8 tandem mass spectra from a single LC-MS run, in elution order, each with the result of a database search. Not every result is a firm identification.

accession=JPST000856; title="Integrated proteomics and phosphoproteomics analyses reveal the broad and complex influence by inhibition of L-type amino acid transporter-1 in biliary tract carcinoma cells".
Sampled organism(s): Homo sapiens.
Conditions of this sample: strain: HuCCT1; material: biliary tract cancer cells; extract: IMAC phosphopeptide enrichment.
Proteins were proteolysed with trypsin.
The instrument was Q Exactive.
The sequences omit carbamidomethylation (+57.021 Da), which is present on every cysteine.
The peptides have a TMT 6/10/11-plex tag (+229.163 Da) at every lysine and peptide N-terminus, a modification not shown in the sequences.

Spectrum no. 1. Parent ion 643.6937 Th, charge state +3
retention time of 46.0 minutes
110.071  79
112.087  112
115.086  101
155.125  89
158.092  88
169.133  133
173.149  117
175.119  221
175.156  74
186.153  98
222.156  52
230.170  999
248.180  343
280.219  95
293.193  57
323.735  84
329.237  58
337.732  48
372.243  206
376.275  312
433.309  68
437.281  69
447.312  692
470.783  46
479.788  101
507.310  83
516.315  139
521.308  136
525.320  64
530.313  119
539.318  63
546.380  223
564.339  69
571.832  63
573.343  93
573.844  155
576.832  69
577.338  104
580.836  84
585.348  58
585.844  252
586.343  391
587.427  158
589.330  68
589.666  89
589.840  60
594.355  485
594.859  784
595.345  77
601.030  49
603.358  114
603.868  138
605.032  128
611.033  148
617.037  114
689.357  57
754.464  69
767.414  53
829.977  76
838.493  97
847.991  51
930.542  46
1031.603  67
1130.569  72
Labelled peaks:
- 376.275: y(1)
- 447.312: y(2)
- 546.380: y(3)
- 930.542: y(7)
- 587.427: b(1)
- 337.732: b(2)++
- 754.464: y(5)-H2O
- 372.243: b(3)-H3PO4++
- 479.788: b(6)-H3PO4++
- 530.313: b(7)-H3PO4++
- 611.033: precursor-H3PO4+++
- 230.170: whole tag
First choice: KSS(ph)GTGTEPVAK
Conf.: fairly high, 90%
Competing matches: KS(ph)SGTGTEPVAK, very low, 5%
These differ only in where the modification sits.
Modifications: phosphorylation on S3; Backbone bonds with an ion: 6 of 11; Protein match: Aftiphilin (AFTPH, Q6ULP2); Protein's organism: Homo sapiens; Order not fixed by the main ion series: S3-T5, G6-P9

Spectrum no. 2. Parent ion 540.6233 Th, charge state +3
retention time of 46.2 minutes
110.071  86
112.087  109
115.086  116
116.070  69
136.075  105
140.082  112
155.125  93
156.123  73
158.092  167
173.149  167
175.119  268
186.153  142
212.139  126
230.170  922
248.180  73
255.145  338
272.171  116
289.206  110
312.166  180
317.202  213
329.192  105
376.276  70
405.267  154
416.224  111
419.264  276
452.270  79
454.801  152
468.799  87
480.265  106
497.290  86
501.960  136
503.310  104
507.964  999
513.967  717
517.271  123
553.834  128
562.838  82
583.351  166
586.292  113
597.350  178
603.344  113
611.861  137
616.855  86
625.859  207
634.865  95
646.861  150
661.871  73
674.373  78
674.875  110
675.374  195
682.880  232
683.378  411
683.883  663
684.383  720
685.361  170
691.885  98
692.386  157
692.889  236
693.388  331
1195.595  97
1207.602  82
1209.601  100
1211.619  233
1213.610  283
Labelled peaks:
- 175.119: y(1)
- 272.171: y(2)
- 329.192: y(3)
- 416.224: y(4)
- 517.271: y(5)
- 317.202: b(1)
- 480.265: b(2)
- 419.264: b(3)++
- 468.799: b(4)++
- 158.092: y(1)-NH3
- 255.145: y(2)-NH3
- 312.166: y(3)-NH3
- 586.292: y(6)-H3PO4
- 685.361: y(7)-H3PO4
- 603.344: y(9)-H3PO4++
- 503.310: b(5)-H3PO4++
- 553.834: b(6)-H3PO4++
- 597.350: b(7)-H3PO4++
- 625.859: b(8)-H3PO4++
- 289.206: a(1)
- 452.270: a(2)
- 507.964: precursor-H3PO4+++
- 112.087: imm. R-NH3
- 136.075: imm. Y
- 230.170: whole tag
First choice: SYKVS(ph)TSGPR
Conf.: high, 99%
Modifications: phosphorylation on S5; Backbone bonds with an ion: 9 of 9; Protein match: Keratin, type II cytoskeletal 8 (KRT8, P05787); Protein's organism: Homo sapiens; Order not fixed by the main ion series: none

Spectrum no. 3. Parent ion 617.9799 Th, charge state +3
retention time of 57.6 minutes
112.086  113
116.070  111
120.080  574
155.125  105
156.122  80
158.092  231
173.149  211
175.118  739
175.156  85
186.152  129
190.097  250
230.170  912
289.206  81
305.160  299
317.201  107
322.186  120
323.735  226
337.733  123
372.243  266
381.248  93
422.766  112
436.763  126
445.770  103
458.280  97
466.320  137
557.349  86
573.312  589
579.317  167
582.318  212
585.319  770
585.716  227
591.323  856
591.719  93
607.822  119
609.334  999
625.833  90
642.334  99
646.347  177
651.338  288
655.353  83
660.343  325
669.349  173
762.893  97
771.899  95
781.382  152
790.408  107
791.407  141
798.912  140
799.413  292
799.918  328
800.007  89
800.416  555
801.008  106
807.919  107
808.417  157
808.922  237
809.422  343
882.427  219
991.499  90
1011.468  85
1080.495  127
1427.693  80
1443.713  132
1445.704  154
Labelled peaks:
- 175.118: y(1)
- 322.186: y(2)
- 609.334: y(5)
- 781.382: y(7)
- 882.427: y(8)
- 1011.468: y(9)
- 317.201: b(1)
- 337.733: b(2)++
- 158.092: y(1)-NH3
- 305.160: y(2)-NH3
- 591.323: y(5)-H2O
- 1080.495: y(10)-H3PO4
- 372.243: b(3)-H3PO4++
- 436.763: b(4)-H3PO4++
- 573.312: b(7)-H3PO4++
- 660.343: b(9)-H3PO4++
- 289.206: a(1)
- 585.319: precursor-H3PO4+++
- 112.086: imm. R-NH3
- 120.080: imm. F
- 230.170: whole tag
First choice: SKS(ph)ETGDSSIFR
Conf.: high, 99%
Modifications: phosphorylation on S3; Backbone bonds with an ion: 8 of 11; Protein match: Signal-induced proliferation-associated 1-like protein 1 (SIPA1L1, O43166); Protein's organism: Homo sapiens; Order not fixed by the main ion series: G6-D7, S8-I10

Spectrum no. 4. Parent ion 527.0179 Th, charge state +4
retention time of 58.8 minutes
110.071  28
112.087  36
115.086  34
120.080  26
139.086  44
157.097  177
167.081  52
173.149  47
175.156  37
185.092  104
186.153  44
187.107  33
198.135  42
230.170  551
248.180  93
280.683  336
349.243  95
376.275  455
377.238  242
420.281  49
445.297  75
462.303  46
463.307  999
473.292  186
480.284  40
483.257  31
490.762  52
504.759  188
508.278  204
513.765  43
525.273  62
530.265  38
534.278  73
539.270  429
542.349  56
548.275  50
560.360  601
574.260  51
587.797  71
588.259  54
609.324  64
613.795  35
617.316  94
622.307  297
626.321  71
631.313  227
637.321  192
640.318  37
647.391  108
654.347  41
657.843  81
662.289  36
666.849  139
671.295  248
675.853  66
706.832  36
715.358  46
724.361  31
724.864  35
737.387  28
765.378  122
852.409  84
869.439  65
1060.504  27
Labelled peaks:
- 376.275: y(1)
- 463.307: y(2)
- 560.360: y(3)
- 280.683: y(3)++
- 647.391: y(4)
- 377.238: b(1)
- 508.278: b(2)
- 637.321: b(3)
- 765.378: b(4)
- 852.409: b(5)
- 504.759: b(6)++
- 588.259: b(7)++
- 445.297: y(2)-H2O
- 542.349: y(3)-H2O
- 539.270: b(7)-H3PO4++
- 587.797: b(8)-H3PO4++
- 631.313: b(9)-H3PO4++
- 671.295: b(9)-H2O++
- 724.361: b(11)-H3PO4++
- 349.243: a(1)
- 480.284: a(2)
- 609.324: a(3)
- 737.387: a(4)
- 157.097: PS-CO internal
- 167.081: PS-H2O internal
- 185.092: PS internal
- 187.107: SV internal
- 112.087: imm. R-NH3
- 120.080: imm. F
- 230.170: whole tag
- 724.864: b(11)-H3PO4++ isotope
First choice: FMEQSRS(ph)PSVSPSK
Conf.: high, 98%
Modifications: phosphorylation on S7; Backbone bonds with an ion: 11 of 13; Protein match: Syndetin (VPS50, Q96JG6); Protein's organism: Homo sapiens; Order not fixed by the main ion series: P8-V10

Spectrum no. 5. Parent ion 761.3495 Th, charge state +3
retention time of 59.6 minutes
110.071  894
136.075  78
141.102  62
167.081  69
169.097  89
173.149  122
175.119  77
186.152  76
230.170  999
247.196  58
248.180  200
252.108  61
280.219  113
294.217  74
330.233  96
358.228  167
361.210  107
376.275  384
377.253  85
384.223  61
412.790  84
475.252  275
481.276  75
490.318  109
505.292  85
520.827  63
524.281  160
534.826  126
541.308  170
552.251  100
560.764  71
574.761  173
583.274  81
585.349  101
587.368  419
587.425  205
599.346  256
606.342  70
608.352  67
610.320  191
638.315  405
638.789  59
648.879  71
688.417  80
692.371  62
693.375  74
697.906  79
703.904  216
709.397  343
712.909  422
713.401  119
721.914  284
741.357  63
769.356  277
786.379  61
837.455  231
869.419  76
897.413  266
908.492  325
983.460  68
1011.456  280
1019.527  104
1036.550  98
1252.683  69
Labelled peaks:
- 175.119: y(1)
- 361.210: b(1)
- 475.252: b(2)
- 638.315: b(3)
- 769.356: b(4)
- 897.413: b(5)
- 1011.456: b(6)
- 574.761: b(7)++
- 638.789: b(8)++
- 541.308: y(5)-H3PO4
- 709.397: y(7)-H3PO4
- 837.455: y(9)-H3PO4
- 908.492: y(10)-H3PO4
- 1036.550: y(11)-H3PO4
- 610.320: a(3)
- 741.357: a(4)
- 869.419: a(5)
- 983.460: a(6)
- 110.071: imm. H
- 136.075: imm. Y
- 230.170: whole tag
First choice: MNYMQNHQAGAPAPS(ph)LSR
Conf.: low, 55%
Competing matches: MNYMQNHQAGAPAPSLS(ph)R, low, 45%
These differ only in where the modification sits.
Protein match: Chromodomain-helicase-DNA-binding protein 8 (CHD8, Q9HCK8); Protein's organism: Homo sapiens

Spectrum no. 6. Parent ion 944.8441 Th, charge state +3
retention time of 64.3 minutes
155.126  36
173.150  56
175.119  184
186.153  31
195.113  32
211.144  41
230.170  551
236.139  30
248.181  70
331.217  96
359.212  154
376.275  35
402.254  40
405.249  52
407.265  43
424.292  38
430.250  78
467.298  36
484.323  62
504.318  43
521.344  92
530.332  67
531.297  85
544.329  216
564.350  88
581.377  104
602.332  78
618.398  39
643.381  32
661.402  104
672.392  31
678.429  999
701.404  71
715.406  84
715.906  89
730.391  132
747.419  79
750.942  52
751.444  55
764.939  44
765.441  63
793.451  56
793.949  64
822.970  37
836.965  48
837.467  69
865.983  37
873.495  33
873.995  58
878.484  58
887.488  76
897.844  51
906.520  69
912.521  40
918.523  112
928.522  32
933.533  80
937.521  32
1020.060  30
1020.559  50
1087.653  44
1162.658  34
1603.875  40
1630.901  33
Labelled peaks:
- 175.119: y(1)
- 484.323: y(4)
- 581.377: y(5)
- 678.429: y(6)
- 359.212: b(1)
- 430.250: b(2)
- 531.297: b(3)
- 602.332: b(4)
- 730.391: b(5)
- 1087.653: b(6)
- 544.329: b(6)++
- 643.381: b(8)++
- 715.406: b(10)++
- 764.939: b(11)++
- 793.451: b(12)++
- 836.965: b(13)++
- 887.488: b(14)++
- 467.298: y(4)-NH3
- 564.350: y(5)-NH3
- 661.402: y(6)-NH3
- 878.484: b(14)-H2O++
- 331.217: a(1)
- 402.254: a(2)
- 195.113: PP internal
- 211.144: PL internal
- 405.249: PPPL internal
- 407.265: PPLV internal
- 504.318: PPPLV internal
- 230.170: whole tag
- 715.906: b(10)++ isotope
- 765.441: b(11)++ isotope
- 793.949: b(12)++ isotope
- 837.467: b(13)++ isotope
First choice: EATAQKPTGSVGSTVTT(ph)PPPLVR
Conf.: low, 55%
Competing matches: EATAQKPTGSVGSTVT(ph)TPPPLVR, very low, 20%; EATAQKPTGSVGST(ph)VTTPPPLVR, very low, 20%
These differ only in where the modification sits.
Protein match: Transcriptional repressor p66-alpha (GATAD2A, Q86YP4); Protein's organism: Homo sapiens

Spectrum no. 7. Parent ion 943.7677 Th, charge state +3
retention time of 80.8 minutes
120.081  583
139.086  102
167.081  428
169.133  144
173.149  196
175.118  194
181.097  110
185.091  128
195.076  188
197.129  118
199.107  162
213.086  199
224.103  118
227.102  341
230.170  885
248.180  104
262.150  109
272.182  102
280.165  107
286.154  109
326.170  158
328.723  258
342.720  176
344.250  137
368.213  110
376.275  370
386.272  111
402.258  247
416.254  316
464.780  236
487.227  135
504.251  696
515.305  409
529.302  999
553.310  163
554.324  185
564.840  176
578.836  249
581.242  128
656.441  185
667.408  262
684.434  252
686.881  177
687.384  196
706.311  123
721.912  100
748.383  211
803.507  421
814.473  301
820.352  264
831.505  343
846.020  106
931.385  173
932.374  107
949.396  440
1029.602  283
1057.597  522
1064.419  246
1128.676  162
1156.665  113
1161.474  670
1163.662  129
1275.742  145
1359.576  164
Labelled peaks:
- 175.118: y(1)
- 262.150: y(2)
- 504.251: y(4)
- 706.311: y(6)
- 820.352: y(7)
- 949.396: y(8)
- 1064.419: y(9)
- 1161.474: y(10)
- 581.242: y(10)++
- 1359.576: y(12)
- 386.272: b(1)
- 684.434: b(4)
- 342.720: b(4)++
- 831.505: b(5)
- 416.254: b(5)++
- 464.780: b(6)++
- 1057.597: b(7)
- 529.302: b(7)++
- 1156.665: b(8)
- 578.836: b(8)++
- 487.227: y(4)-NH3
- 931.385: y(8)-H2O
- 932.374: y(8)-NH3
- 554.324: b(3)-NH3
- 667.408: b(4)-NH3
- 814.473: b(5)-NH3
- 686.881: b(10)-H3PO4++
- 656.441: a(4)
- 803.507: a(5)
- 1029.602: a(7)
- 1128.676: a(8)
- 181.097: PT-H2O internal
- 185.091: PD-CO internal
- 199.107: PT internal
- 213.086: PD internal
- 227.102: PE internal
- 326.170: PEV internal
- 120.081: imm. F
- 230.170: whole tag
- 687.384: b(10)-H3PO4++ isotope
First choice: RNALFPEVFS(ph)PTPDENSDQNSR
Conf.: fairly high, 90%
Modifications: phosphorylation on S10; Backbone bonds with an ion: 15 of 21; Protein match: Mitotic interactor and substrate of PLK1 (MISP, Q8IVT2); Protein's organism: Homo sapiens; Order not fixed by the main ion series: N2-L4, F9-S10, P11-T12, S17-D18, Q19-N20

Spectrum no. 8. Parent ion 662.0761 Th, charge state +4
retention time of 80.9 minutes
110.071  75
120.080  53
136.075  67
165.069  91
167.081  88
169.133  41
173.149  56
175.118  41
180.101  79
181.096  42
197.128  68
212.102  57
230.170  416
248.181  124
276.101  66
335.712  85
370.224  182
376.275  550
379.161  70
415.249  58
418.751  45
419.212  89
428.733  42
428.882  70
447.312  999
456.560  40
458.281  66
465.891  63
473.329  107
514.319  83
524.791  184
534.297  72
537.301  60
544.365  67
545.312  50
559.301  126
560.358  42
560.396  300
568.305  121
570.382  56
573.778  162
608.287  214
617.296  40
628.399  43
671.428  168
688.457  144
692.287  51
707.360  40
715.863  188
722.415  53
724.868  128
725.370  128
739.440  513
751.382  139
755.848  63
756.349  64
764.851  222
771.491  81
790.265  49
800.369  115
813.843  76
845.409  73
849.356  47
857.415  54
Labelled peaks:
- 376.275: y(1)
- 447.312: y(2)
- 560.396: y(3)
- 688.457: y(4)
- 415.249: b(3)
- 514.319: b(4)
- 335.712: b(5)++
- 419.212: b(6)++
- 573.778: b(9)++
- 813.843: b(13)++
- 849.356: b(14)++
- 671.428: y(4)-NH3
- 771.491: y(5)-CH4SO
- 739.440: b(6)-H3PO4
- 370.224: b(6)-H3PO4++
- 418.751: b(7)-H3PO4++
- 524.791: b(9)-H3PO4++
- 608.287: b(10)-H3PO4++
- 764.851: b(13)-H3PO4++
- 800.369: b(14)-H3PO4++
- 276.101: M(ox)Q internal
- 230.170: whole tag
First choice: GAGVRS(ph)PPDS(ph)PTDALM(ox)QLAK
Conf.: fairly high, 85%
Competing matches: GAGVRS(ph)PPDSPT(ph)DALM(ox)QLAK, very low, 15%
These differ only in where the modification sits.
Modifications: phosphorylation on S6, phosphorylation on S10 and oxidation on M16; Backbone bonds with an ion: 11 of 19; Protein match: Isoform 2 of Talin-1 (TLN1, Q9Y490-2); Protein's organism: Homo sapiens; Order not fixed by the main ion series: G1-G3, P7-D9, S10-D13, L15-M16